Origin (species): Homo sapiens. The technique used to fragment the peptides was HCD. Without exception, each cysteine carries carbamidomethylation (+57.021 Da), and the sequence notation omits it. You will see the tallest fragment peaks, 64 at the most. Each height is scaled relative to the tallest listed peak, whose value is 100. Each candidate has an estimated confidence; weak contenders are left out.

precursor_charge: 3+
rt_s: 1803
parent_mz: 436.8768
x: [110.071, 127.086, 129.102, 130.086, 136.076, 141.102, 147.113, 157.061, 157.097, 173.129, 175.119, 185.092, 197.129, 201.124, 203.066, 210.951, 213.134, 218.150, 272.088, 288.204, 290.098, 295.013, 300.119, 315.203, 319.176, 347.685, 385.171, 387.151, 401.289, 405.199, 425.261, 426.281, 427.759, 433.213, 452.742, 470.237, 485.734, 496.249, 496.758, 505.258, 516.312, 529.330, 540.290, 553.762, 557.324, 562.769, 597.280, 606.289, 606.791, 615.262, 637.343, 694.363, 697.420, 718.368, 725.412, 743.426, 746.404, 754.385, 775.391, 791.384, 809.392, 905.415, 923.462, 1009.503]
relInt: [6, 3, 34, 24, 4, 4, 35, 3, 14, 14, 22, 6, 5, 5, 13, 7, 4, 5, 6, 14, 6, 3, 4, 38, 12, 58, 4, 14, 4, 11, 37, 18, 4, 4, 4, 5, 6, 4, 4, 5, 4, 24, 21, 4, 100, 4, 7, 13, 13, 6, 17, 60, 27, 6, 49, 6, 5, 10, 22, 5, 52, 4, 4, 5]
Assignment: PSN(deam)SIDGPDHLR - very strong
Modifications: deamidation on N3
Mass error: -1.5 ppm
Intensity explained: 50%
Bond coverage: 11 of 11
From protein: Trafficking protein particle complex subunit 8 (TRAPPC8, Q9Y2L5)
Location: 308-319
Species: Homo sapiens
What each peak is:
y1 175.119
y2 288.204
y3 425.261
y3²⁺ 213.134
y4 540.290
y5 637.343
y5²⁺ 319.176
y6 694.363
y6²⁺ 347.685
y7 809.392
y7²⁺ 405.199
y9 1009.503
y9²⁺ 505.258
y10²⁺ 562.769
y11²⁺ 606.289
b2 185.092
b3 300.119
b4 387.151
b6 615.262
y7-H2O 791.384
y8-H2O²⁺ 452.742
y9-H2O²⁺ 496.249
y10-H2O²⁺ 553.762
y11-H2O²⁺ 597.280
a2 157.097
internal-SI-CO 173.129
internal-SI 201.124
internal-SN(deam) 203.066
internal-SN(deam)S-H2O 272.088
internal-SN(deam)S 290.098
immonium H 110.071
y11²⁺ M+1 606.791